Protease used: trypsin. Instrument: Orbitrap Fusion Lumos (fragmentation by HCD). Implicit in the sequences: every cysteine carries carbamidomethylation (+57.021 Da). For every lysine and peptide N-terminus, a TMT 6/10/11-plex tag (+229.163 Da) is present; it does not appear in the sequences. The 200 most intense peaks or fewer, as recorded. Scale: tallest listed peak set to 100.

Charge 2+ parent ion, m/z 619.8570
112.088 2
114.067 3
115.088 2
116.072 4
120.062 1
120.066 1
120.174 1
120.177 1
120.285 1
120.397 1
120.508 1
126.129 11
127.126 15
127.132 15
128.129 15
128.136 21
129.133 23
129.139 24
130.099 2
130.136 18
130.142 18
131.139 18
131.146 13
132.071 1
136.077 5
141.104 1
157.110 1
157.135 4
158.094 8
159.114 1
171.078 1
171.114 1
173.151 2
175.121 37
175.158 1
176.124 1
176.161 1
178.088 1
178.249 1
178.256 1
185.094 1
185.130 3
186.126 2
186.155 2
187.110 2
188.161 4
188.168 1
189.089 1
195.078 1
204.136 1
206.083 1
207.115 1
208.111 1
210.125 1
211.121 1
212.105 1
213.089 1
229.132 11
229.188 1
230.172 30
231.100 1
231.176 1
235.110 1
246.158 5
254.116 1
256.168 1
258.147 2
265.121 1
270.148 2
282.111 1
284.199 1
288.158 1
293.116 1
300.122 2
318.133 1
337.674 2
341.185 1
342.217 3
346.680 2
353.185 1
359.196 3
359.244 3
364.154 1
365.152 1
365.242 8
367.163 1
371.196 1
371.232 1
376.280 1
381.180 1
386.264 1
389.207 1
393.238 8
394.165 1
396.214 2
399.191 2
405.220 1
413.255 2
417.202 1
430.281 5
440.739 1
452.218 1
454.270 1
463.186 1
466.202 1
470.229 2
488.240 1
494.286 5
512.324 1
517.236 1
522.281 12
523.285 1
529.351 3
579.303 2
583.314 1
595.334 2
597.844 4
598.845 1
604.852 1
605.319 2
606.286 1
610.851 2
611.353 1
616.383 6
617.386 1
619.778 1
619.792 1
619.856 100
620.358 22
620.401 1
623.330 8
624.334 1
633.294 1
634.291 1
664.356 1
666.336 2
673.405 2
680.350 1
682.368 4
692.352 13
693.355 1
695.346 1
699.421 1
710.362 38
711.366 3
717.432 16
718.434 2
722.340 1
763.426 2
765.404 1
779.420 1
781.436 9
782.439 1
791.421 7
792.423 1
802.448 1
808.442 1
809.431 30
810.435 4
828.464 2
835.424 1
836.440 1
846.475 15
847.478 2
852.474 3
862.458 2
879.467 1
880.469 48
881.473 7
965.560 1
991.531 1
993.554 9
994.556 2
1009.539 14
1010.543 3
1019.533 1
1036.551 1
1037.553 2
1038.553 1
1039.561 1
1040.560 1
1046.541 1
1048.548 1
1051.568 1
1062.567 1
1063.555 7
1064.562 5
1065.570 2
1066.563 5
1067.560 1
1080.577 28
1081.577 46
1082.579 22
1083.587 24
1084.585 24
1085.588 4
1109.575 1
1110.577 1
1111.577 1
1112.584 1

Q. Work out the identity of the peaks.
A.
* 175.121 = y1 +R
* 246.158 = y2 +A
* 359.244 = y3 +I
* 430.281 = y4 +A
* 529.351 = y5 +V
* 616.383 = y6 +S
* 717.432 = y7 +T
* 846.475 = y8 +E
* 393.238 = b1 +Y
* 522.281 = b2 +E
* 623.330 = b3 +T
* 710.362 = b4 +S
* 809.431 = b5 +V
* 880.469 = b6 +A
* 993.554 = b7 +I
* 157.110 = y1-H2O
* 158.094 = y1-NH3
* 229.132 = y2-NH3
* 342.217 = y3-NH3
* 413.255 = y4-NH3
* 512.324 = y5-NH3
* 699.421 = y7-H2O
* 828.464 = y8-H2O
* 605.319 = b3-H2O
* 692.352 = b4-H2O
* 791.421 = b5-H2O
* 862.458 = b6-H2O
* 365.242 = a1
* 494.286 = a2
* 595.334 = a3
* 682.368 = a4
* 781.436 = a5
* 852.474 = a6
* 965.560 = a7
* 610.851 = precursor-H2O²⁺
* 619.856 = precursor²⁺
* 157.135 = int(AI-CO)
* 159.114 = int(SV-CO)
* 171.078 = int(TS-H2O)
* 171.114 = int(VA)
* 185.130 = int(AI)
* 187.110 = int(SV)
* 189.089 = int(TS)
* 213.089 = int(ET-H2O)
* 231.100 = int(ET)
* 256.168 = int(AIA)
* 258.147 = int(SVA)
* 270.148 = int(TSV-H2O)
* 284.199 = int(VAI)
* 288.158 = int(TSV)
* 300.122 = int(ETS-H2O)
* 318.133 = int(ETS)
* 359.196 = int(TSVA)
* 371.232 = int(SVAI)
* 417.202 = int(ETSV)
* 112.088 = imm R-NH3
* 136.077 = imm Y
* 230.172 = cleaved tag
* 126.129 = tag reporter
* 127.126 = tag reporter
* 127.132 = tag reporter
* 128.129 = tag reporter
* 128.136 = tag reporter
* 129.133 = tag reporter
* 129.139 = tag reporter
* 130.136 = tag reporter
* 130.142 = tag reporter
* 131.139 = tag reporter
* 131.146 = tag reporter
* 176.124 = y1 13C
* 231.176 = cleaved tag 13C
* 523.285 = b2 13C
* 611.353 = precursor-H2O²⁺ 13C
* 617.386 = y6 13C
* 620.358 = precursor²⁺ 13C
* 624.334 = b3 13C
* 693.355 = b4-H2O 13C
* 711.366 = b4 13C
* 718.434 = y7 13C
* 782.439 = a5 13C
* 792.423 = b5-H2O 13C
* 810.435 = b5 13C
* 847.478 = y8 13C
* 881.473 = b6 13C
* 994.556 = b7 13C

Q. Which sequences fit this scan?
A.
- YETSVAIAR: 0.99

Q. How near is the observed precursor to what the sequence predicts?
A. That is an error of +10.1 ppm, since the calculated m/z is 619.8507.

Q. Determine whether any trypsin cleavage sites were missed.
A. No.

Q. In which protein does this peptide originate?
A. Ig domain protein group 2 domain protein (Dhaf_4476, B8FWI0), residues 385 to 393.

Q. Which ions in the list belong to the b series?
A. b1, b2, b3, b4, b5, b6 and b7.